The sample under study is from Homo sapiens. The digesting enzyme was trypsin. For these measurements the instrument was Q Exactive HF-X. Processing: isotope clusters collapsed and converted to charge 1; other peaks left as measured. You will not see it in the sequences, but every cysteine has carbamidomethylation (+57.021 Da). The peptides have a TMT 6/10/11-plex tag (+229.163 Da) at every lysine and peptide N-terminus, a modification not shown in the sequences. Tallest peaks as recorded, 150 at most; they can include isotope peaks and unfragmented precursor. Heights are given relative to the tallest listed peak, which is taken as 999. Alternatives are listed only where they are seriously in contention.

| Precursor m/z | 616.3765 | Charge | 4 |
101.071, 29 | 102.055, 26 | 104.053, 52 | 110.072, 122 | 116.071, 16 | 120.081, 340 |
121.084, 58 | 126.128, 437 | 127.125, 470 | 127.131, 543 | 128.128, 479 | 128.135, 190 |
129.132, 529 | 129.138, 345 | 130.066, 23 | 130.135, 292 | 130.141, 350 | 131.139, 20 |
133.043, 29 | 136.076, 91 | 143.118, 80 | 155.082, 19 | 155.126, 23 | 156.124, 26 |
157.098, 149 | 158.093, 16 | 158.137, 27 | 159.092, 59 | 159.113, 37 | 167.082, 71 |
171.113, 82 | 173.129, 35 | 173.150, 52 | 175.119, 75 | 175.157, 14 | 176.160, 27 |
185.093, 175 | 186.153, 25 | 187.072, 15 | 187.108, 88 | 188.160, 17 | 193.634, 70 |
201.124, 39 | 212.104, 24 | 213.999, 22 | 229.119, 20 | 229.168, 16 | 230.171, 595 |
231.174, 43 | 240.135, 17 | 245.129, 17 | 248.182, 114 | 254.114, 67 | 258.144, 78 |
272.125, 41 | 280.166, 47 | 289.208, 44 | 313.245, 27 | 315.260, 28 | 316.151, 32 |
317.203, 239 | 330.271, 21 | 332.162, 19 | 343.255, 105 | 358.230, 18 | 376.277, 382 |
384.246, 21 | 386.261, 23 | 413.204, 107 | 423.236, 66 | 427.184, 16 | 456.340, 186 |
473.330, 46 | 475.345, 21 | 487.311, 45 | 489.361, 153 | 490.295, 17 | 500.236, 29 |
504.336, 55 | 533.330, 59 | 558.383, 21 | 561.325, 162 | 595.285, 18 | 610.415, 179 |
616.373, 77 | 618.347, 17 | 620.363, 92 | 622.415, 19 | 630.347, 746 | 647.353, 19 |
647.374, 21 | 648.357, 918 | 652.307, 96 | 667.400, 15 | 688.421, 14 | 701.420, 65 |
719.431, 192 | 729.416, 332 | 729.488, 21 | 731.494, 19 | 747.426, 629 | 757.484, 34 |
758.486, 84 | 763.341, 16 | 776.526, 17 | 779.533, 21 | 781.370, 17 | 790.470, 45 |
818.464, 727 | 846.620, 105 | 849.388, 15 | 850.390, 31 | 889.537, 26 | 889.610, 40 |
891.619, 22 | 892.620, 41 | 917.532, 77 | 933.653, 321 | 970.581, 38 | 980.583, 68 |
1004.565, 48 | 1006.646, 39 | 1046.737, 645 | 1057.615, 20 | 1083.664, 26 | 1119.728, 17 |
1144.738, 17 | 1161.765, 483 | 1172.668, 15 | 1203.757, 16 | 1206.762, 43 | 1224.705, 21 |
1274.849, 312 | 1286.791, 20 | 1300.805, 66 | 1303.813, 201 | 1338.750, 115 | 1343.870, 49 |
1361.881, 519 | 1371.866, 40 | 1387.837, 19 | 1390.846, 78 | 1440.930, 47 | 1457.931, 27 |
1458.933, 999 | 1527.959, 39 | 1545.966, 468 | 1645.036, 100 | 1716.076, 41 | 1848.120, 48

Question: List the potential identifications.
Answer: SPFSVAVSPSLDLSKIK
Posterior probability: 0.99

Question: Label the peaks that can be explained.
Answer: 1458.933: y9, 648.357: b4, 630.347: b4-H2O, 818.464: b6, 1046.737: y5, 747.426: b5, 230.171: cleaved tag, 127.131: reporter ion, 129.132: reporter ion, 1361.881: y8, 1161.765: y6, 128.128: reporter ion, 127.125: reporter ion, 1545.966: y10, 126.128: reporter ion, 376.277: y1, 130.141: reporter ion, 129.138: reporter ion, 120.081: imm. F, 729.416: b5-H2O, 933.653: y4, 1274.849: y7, 130.135: reporter ion, 317.203: b1, 719.431: a5, 128.135: reporter ion, 185.093: internal-SP, 561.325: b3, 489.361: y2, 157.098: internal-SP-CO, 413.204: internal-PSLD, 846.620: y3, 1645.036: y11, 620.363: a4, 187.108: internal-SV, 171.113: internal-VA, 143.118: internal-VA-CO, 258.144: internal-SVA, 917.532: b7, 167.082: internal-SP-H2O, 254.114: internal-SPS-H2O, 533.330: a3, 121.084: imm. F iso1, 1343.870: y8-H2O, 1004.565: b8, 1440.930: y9-H2O, 790.470: a6, 289.208: a1, 231.174: cleaved tag iso1, 1716.076: y12, 272.125: internal-SPS, 201.124: internal-SL, 1527.959: y10-H2O, 159.113: internal-SV-CO, 173.129: internal-SL-CO, 316.151: internal-SLD, 889.537: a7, 386.261: a2, 558.383: internal-LSK, 229.119: internal-LD, 131.139: reporter ion, 332.162: internal-PFS, 1144.738: y6-NH3, 240.135: internal-SVA-H2O, 245.129: internal-PF

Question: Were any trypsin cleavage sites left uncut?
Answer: n = 1; after K15.